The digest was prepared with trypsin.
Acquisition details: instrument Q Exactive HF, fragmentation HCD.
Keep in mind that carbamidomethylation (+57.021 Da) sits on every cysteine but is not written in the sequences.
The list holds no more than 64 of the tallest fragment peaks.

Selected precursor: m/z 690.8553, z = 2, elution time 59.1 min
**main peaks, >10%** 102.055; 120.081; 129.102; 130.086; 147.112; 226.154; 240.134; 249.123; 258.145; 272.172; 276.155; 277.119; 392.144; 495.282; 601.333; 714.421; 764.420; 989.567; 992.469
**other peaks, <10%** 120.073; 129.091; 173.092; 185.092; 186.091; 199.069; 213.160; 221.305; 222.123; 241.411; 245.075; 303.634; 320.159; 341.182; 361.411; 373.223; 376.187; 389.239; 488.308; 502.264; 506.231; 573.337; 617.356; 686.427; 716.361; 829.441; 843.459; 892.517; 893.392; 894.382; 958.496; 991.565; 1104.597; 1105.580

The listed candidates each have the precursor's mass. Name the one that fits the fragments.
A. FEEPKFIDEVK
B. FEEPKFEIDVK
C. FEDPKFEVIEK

Option C. Matched b and y ions per candidate: 3 for A, 3 for B and 14 for C.

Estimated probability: 99%
Fragment ions:
y1+ +K 147.112
y2+ +E 276.155
y3+ +I 389.239
y4+ +V 488.308
y5+ +E 617.356
y6+ +F 764.420
y7+ +K 892.517
y8+ +P 989.567
y8++ 495.282
y9+ +D 1104.597
b2+ +FE 277.119
b3+ +D 392.144
b7+ 893.392
b8+ +V 992.469
y1-H2O+ 129.102
y1-NH3+ 130.086
y2-H2O+ 258.145
a2+ 249.123
internal-VI 213.160
internal-PK 226.154
internal-ED 245.075
internal-DPK 341.182
internal-PKF 373.223
internal-FEV 376.187
internal-PKFE 502.264
internal-PKFEV 601.333
internal-PKFEVI 714.421
imm. E 102.055
imm. F 120.081